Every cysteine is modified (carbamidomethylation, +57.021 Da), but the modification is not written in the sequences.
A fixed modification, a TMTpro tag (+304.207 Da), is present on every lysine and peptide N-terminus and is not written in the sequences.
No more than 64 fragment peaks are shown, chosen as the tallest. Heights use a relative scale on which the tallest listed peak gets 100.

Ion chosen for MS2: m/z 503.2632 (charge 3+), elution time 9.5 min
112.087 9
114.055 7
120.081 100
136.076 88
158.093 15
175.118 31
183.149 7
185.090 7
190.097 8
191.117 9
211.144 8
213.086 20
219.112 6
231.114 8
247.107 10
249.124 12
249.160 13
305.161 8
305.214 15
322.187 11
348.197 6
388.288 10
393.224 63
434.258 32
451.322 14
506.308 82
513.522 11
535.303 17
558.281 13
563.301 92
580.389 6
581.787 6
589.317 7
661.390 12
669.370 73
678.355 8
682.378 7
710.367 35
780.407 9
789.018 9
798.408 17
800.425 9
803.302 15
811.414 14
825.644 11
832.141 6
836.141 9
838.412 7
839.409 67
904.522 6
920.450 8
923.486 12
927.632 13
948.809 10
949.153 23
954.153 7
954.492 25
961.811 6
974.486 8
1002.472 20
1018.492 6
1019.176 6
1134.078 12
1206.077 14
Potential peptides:
* EEFEYIAFR [very high, 99%]
PTMs: only the fixed ones
Precursor mass error: -0.1 ppm
Protein: Endoplasmic reticulum junction formation protein lunapark (LNPK, Q9C0E8)
Peak assignments:
immonium F	120.081
b2	563.301
immonium Y	136.076
y4	506.308
y5	669.370
b4	839.409
y3	393.224
b3	710.367
b1	434.258
y1	175.118
b5	1002.472
y6	798.408
a2	535.303
y1-NH3	158.093
intact tag	305.214
a4	811.414
y2	322.187
immonium R-NH3	112.087
internal AF-CO	191.117
y6-H2O	780.407
y2-NH3	305.161
a3	682.378
internal AF	219.112

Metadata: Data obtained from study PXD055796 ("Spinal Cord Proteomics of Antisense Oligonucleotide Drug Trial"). The material is from Homo sapiens. Sample conditions: run type: fraction series; material: spinal cord tissue; extract: high-pH reversed-phase peptide fraction; fraction: 62. Digestion protease: trypsin. MS2 spectra: HCD, acquired on Orbitrap Astral.